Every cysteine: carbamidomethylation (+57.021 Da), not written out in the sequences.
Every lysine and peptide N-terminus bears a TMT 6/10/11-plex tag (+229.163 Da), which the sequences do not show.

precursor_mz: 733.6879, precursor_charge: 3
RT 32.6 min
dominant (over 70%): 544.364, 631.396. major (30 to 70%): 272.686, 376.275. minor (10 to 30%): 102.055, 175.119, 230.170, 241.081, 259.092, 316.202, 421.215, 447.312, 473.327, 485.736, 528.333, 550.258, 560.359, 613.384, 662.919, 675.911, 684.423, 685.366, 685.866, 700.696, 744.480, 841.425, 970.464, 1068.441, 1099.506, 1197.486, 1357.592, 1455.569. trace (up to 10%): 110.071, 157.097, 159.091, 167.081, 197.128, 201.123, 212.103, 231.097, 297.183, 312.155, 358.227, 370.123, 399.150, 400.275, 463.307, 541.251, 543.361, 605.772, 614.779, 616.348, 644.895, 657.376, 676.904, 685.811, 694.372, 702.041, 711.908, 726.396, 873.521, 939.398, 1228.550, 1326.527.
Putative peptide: GLQES(ph)DEEEEISPAK (near certain, 99%)
Theoretical neutral mass: 2198.0397 Da
Error: +1.0 ppm
Bonds covered: 12 of 14
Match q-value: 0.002
Protein match: Nuclear pore complex protein Nup98-Nup96 (nup98, E7F981)
Position in protein: 885-899
Organism: Danio rerio
Observed mass: 2198.042 Da
Peptide ends: one end was not made by the enzyme
Order not shown by the fragments: G1-L2, S5-D6
Matched peaks: 376.28 y(1), 447.31 y(2), 544.36 y(3), 272.69 y(3)++, 631.40 y(4), 316.20 y(4)++, 744.48 y(5), 873.52 y(6), 400.28 b(2), 528.33 b(3), 657.38 b(4), 939.40 b(6), 1068.44 b(7), 1197.49 b(8), 1326.53 b(9), 1455.57 b(10), 613.38 y(4)-H2O, 726.40 b(5)-H3PO4, 841.43 b(6)-H3PO4, 970.46 b(7)-H3PO4, 1099.51 b(8)-H3PO4, 1228.55 b(9)-H3PO4, 1357.59 b(10)-H3PO4, 201.12 internal-IS, 231.10 internal-EE-CO, 241.08 internal-EE-H2O, 259.09 internal-EE, 102.06 immonium E, 230.17 tag ion

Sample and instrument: Sample origin: Danio rerio. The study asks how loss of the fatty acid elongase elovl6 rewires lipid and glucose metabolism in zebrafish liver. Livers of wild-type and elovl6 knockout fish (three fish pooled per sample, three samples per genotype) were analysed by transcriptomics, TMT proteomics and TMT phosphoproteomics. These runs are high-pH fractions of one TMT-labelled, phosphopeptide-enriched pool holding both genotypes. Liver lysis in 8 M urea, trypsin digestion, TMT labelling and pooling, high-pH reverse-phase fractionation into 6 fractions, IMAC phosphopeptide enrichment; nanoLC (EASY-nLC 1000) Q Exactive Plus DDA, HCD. The sample: material: liver; extract: IMAC phosphopeptide enrichment; tmt mix: wild type and elovl6 knockout livers. enzyme=trypsin. Run on Q Exactive Plus, fragmented with HCD.